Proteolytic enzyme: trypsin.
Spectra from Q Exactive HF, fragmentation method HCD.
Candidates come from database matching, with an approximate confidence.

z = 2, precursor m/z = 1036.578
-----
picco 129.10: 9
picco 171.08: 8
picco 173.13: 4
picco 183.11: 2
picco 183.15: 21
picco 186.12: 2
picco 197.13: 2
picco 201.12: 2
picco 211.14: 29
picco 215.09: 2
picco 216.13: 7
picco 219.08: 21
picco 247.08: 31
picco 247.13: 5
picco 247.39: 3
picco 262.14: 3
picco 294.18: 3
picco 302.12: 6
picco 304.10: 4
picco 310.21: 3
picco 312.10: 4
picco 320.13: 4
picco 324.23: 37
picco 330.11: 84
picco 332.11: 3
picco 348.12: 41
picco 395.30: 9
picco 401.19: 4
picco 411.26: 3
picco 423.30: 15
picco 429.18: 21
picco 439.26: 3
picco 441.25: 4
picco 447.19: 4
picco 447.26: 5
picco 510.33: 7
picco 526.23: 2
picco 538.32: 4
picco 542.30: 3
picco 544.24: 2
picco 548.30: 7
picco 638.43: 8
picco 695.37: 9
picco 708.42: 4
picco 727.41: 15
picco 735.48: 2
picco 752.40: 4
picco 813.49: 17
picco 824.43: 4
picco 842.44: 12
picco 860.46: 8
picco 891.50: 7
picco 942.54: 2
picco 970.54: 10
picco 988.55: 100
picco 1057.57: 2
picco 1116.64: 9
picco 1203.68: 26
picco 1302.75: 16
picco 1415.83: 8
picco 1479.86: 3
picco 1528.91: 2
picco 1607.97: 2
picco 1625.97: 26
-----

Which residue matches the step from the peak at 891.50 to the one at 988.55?
The residue mass of proline (P) is 97.05, which matches the gap of 97.05.

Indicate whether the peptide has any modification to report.
No reportable modification.

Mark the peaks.
262.14 y2 +DK
447.26 y4 +GK
548.30 y5 +T
695.37 y6 +F
891.50 y8 +PV
988.55 y9 +P
1116.64 y10 +K
1203.68 y11 +S
1302.75 y12 +V
1415.83 y13 +L
708.42 y13²⁺
1528.91 y14 +I
1625.97 y15 +P
813.49 y15²⁺
247.08 b2 +DM
348.12 b3 +T
447.19 b4 +V
544.24 b5 +P
129.10 y1-H2O
970.54 y9-H2O
1607.97 y15-H2O
330.11 b3-H2O
429.18 b4-H2O
526.23 b5-H2O
752.40 b7-H2O
219.08 a2
320.13 a3
173.13 int TV-CO
183.11 int TV-H2O
183.15 int PI-CO
186.12 int GK
197.13 int VP
201.12 int TV
211.14 int PI
216.13 int SK
294.18 int PPV
310.21 int VPI
324.23 int PIL
411.26 int TVPI
423.30 int VPIL
441.25 int PPVF
510.33 int PILVS
542.30 int PPVFT
638.43 int PILVSK

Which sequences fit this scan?
DMTVPILVSKPPVFTGKDK
Match probability: 99%
Other contenders: nothing close